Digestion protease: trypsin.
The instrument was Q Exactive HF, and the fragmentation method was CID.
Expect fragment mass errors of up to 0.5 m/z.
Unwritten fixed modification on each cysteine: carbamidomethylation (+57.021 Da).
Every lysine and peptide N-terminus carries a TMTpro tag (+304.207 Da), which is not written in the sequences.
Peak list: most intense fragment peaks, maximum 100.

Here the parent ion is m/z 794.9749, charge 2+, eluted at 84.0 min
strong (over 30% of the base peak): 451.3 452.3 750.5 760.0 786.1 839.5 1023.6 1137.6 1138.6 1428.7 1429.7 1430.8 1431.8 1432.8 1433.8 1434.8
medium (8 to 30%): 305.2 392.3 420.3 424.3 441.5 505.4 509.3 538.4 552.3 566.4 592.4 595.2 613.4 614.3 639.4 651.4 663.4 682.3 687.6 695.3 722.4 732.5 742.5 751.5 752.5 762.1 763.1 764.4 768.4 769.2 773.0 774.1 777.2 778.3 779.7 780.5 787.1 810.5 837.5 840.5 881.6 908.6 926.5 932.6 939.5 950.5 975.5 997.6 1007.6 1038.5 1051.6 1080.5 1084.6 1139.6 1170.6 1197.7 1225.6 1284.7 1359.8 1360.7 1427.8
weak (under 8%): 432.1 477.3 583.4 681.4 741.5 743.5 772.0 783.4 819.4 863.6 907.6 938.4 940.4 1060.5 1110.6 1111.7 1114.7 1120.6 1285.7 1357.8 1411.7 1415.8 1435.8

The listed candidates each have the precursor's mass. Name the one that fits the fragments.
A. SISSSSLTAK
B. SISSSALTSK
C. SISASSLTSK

Selected: C, SISASSLTSK. Matched b and y fragment ions: 8 for A, 14 for B and 19 for C.

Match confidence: 0.99
Matched peaks: 392.3 is b1+ | 420.3 is y5++ | 451.3 is y1+ | 477.3 is a2+ | 505.4 is b2+ | 538.4 is y2+ | 592.4 is b3+ | 639.4 is y3+ | 663.4 is b4+ | 750.5 is b5+ | 751.5 is b5+ M+1 | 752.5 is y4+ | 786.1 is precursor-H2O++ | 819.4 is b6-H2O+ | 837.5 is b6+ | 839.5 is y5+ | 840.5 is y5+ M+1 | 908.6 is y6-H2O+ | 926.5 is y6+ | 932.6 is b7-H2O+ | 950.5 is b7+ | 997.6 is y7+ | 1051.6 is b8+ | 1084.6 is y8+ | 1110.6 is a9+ | 1120.6 is b9-H2O+ | 1197.7 is y9+